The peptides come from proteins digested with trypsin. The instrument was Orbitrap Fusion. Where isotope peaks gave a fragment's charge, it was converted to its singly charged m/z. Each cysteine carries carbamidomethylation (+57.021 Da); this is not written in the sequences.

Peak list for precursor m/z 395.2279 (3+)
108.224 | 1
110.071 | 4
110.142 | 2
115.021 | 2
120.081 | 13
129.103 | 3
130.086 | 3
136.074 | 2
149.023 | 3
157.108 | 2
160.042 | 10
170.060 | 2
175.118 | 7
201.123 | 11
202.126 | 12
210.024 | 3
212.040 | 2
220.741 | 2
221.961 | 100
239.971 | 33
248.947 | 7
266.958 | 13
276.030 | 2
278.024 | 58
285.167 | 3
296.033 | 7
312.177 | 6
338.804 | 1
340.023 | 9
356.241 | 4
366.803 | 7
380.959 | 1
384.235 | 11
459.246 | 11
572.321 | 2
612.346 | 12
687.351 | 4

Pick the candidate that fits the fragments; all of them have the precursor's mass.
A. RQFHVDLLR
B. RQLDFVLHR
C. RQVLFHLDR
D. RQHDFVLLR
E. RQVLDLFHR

It is E, RQVLDLFHR. Matched ions (b and y): 2 for A, 3 for B, 4 for C, 2 for D and 8 for E.

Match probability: 0.99
Assigned peaks:
175.118	y1
312.177	y2
459.246	y3
572.321	y4
687.351	y5
285.167	b2
384.235	b3
612.346	b5
157.108	y1-H2O
356.241	a3
110.071	immonium H
120.081	immonium F